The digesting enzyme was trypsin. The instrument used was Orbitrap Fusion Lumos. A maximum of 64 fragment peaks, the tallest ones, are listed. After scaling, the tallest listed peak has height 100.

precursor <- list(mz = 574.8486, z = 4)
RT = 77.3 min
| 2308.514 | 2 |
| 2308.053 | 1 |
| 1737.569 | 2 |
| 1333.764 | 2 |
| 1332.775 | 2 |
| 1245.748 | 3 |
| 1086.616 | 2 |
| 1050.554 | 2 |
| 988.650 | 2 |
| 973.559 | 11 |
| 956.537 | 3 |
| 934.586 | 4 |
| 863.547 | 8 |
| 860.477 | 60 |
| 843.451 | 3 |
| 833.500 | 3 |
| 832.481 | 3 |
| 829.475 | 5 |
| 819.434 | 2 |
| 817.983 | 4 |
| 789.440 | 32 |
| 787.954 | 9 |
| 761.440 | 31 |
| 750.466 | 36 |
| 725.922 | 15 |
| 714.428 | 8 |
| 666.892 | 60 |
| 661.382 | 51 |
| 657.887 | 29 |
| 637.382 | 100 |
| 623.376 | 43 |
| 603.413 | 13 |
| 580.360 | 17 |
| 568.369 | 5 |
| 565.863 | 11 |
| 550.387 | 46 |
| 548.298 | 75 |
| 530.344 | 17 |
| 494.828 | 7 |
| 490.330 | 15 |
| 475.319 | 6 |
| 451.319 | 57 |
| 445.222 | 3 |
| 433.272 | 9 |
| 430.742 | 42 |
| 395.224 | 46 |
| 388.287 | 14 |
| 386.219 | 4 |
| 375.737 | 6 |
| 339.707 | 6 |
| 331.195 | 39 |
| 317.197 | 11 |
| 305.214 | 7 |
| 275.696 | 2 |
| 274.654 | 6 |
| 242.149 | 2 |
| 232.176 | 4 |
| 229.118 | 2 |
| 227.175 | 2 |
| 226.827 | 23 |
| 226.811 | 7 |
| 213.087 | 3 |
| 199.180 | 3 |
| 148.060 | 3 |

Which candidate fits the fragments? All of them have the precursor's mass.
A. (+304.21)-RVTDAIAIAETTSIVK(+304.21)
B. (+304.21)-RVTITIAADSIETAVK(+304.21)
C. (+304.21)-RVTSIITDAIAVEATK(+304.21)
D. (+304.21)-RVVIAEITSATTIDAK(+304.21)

Chosen: B ((+304.21)-RVTITIAADSIETAVK(+304.21)). Matches (b and y ions) = 3 for A, 12 for B, 1 for C and 4 for D.

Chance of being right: 0.99
Identified fragments:
275.696	y2^2
305.214	tag ion
451.319	y1
494.828	b6^2
530.344	b7^2
550.387	y2
565.863	b8^2
603.413	y3-H2O
623.376	b9^2
657.887	b10-H2O^2
666.892	b10^2
714.428	b11-H2O^2
787.954	b12^2
829.475	b13-H2O^2
833.500	y5-H2O
988.650	b6
1245.748	b9
1332.775	b10